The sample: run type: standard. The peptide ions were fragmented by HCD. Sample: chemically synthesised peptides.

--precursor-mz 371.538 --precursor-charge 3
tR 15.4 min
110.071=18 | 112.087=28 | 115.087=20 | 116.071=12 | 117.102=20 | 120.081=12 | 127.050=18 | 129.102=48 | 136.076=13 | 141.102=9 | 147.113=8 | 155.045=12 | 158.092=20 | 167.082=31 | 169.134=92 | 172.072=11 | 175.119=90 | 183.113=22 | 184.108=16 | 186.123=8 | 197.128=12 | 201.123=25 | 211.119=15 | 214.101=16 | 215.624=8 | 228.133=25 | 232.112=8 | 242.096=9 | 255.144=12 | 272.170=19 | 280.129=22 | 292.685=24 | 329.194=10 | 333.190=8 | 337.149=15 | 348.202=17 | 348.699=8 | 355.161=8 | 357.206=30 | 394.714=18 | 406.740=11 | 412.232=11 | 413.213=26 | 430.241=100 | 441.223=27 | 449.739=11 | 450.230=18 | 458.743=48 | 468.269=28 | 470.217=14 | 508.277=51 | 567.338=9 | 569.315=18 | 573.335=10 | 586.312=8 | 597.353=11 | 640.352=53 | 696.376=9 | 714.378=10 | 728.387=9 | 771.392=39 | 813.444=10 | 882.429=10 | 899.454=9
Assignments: {"175.119": "y1 +R", "333.190": "y3 +SA", "430.241": "y4 +P", "215.624": "y4^2", "329.194": "y6^2 +AR", "394.714": "y7^2 +M", "458.743": "y8^2 +Q", "508.277": "y9^2 +V", "197.128": "b2 +PV", "158.092": "y1-NH3", "412.232": "y4-H2O", "413.213": "y4-NH3", "569.315": "y5-NH3", "640.352": "y6-NH3", "771.392": "y7-NH3", "899.454": "y8-NH3", "449.739": "y8-H2O^2", "450.230": "y8-NH3^2", "169.134": "a2", "228.133": "int. VQ", "112.087": "imm(R-NH3)"}
Likeliest peptide: PVQMARPSAR (confidence 0.99)
Matched intensity: 51% | Backbone bonds with an ion: 7 of 9